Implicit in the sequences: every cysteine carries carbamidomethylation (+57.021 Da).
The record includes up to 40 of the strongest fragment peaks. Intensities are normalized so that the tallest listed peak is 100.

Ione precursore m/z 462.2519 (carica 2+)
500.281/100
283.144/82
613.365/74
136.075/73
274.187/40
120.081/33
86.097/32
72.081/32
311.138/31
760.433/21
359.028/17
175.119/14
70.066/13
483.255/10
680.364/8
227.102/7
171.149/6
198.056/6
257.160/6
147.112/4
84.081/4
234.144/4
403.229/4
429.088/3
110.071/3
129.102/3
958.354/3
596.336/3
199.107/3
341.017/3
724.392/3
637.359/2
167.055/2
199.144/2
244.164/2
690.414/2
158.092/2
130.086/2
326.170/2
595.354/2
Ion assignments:
mz,ion
175.119,y1 +R
274.187,y2 +V
403.229,y3 +E
500.281,y4 +P
613.365,y5 +L
760.433,y6 +F
311.138,b2 +YF
158.092,y1-NH3
257.160,y2-NH3
483.255,y4-NH3
595.354,y5-H2O
596.336,y5-NH3
283.144,a2
199.107,internal-PE-CO
227.102,internal-PE
326.170,internal-PEV
70.066,imm(P)
72.081,imm(V)
86.097,imm(L/I)
120.081,imm(F)
136.075,imm(Y)
Top hit: YFLPEVR
Estimated confidence: firm, 99%
Alternative assignments: none
Modifications: none
Elemental formula: C45H66N10O11
Monoisotopic mass: 922.4913 Da
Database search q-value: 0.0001
Precursor neutral mass: 922.489 Da

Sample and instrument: Material from Schistosoma mansoni was analysed. Experimental condition: material: esophageal fragment of adult worm; time: adult, 45 days after mouse infection. Protease for the digest: trypsin. Measurements were performed with Q Exactive HF as the instrument.